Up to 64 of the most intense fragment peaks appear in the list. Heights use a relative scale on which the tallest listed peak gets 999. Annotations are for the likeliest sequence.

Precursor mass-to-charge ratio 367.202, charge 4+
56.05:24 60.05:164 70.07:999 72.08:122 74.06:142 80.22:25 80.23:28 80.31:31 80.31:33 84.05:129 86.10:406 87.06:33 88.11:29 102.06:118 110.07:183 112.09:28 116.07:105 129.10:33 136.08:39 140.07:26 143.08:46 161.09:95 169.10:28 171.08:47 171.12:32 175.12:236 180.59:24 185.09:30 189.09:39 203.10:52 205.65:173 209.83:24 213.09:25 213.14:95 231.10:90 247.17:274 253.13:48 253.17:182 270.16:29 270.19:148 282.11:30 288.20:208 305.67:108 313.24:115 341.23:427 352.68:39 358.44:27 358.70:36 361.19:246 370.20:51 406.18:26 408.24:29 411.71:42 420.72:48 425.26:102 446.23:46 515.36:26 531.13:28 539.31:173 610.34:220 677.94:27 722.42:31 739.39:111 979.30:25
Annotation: 175.12 is y1+, 288.20 is y2+, 425.26 is y3+, 213.14 is y3++, 539.31 is y4+, 270.16 is y4++, 610.34 is y5+, 305.67 is y5++, 739.39 is y6+, 370.20 is y6++, 420.72 is y7++, 270.19 is b2+, 341.23 is b3+, 171.12 is b3++, 408.24 is y3-NH3+, 361.19 is y6-H2O++, 411.71 is y7-H2O++, 253.17 is b2-NH3+, 313.24 is a3+, 161.09 is TS-CO internal, 169.10 is AP internal, 171.08 is TS-H2O internal, 189.09 is TS internal, 203.10 is TE-CO internal, 213.09 is TE-H2O internal, 231.10 is TE internal, 60.05 is S immonium, 70.07 is P immonium, 74.06 is T immonium, 84.05 is E-H2O immonium, 86.10 is L/I immonium, 87.06 is N immonium, 102.06 is E immonium, 110.07 is H immonium, 112.09 is R-NH3 immonium
Candidates:
1. LRAPTSTEANHIR, 99%
PTMs: none; Calculated monoisotopic mass: 1464.7797 Da; Matched intensity: 78%; Cleavages seen: 9 of 12; Protein: Nucleolar protein 14 (NOP14, P78316)

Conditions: The material is from Homo sapiens. Sample conditions: strain: U2OS; material: cells; method: SILAC labelling, Q Exactive. The proteins were cleaved with trypsin. The peptide ions were fragmented by HCD.